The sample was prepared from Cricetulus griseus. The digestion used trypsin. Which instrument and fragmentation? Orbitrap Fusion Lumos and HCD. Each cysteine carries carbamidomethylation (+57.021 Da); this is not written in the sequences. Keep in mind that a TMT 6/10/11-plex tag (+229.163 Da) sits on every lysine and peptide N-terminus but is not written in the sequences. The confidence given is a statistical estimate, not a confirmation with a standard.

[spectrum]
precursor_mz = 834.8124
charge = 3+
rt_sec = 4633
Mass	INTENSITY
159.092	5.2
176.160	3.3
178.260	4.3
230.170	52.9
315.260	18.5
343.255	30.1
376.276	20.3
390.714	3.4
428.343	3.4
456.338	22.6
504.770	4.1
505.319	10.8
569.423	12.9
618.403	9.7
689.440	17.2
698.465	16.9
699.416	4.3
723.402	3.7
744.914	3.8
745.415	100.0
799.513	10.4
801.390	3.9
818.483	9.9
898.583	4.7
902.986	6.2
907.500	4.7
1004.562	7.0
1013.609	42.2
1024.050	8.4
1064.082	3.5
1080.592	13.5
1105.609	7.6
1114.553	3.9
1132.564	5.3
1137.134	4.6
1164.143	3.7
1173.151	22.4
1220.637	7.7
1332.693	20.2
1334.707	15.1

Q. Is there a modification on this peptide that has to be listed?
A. No, none.

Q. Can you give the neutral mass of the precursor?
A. 2501.415 Da; that is (m/z − 1.00728) times 3.

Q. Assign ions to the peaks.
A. 159.092 [imm. W], 230.170 [cleaved tag], 315.260 [a1], 343.255 [b1], 376.276 [y1], 428.343 [a2], 456.338 [b2], 505.319 [y2], 569.423 [b3], 618.403 [y3], 689.440 [y4], 698.465 [b4], 699.416 [b10^2], 745.415 [y10^2], 799.513 [b5], 818.483 [y5], 898.583 [b6], 902.986 [y13^2], 907.500 [b13^2], 1004.562 [y6], 1013.609 [b7], 1024.050 [y15^2], 1064.082 [b16^2], 1080.592 [y16^2], 1105.609 [y7], 1220.637 [y8]

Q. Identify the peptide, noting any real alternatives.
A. IILETVDIRDTWEALEK [0.99]

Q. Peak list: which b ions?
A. b1, b2, b3, b4, b5, b6, b7, b10, b13 and b16.

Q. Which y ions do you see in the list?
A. y1, y2, y3, y4, y5, y6, y7, y8, y10, y13, y15 and y16.

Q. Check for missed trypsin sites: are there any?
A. 1 missed: after R9.

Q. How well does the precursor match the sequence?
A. The mass error is +0.3 ppm, as the calculated m/z is 834.8122.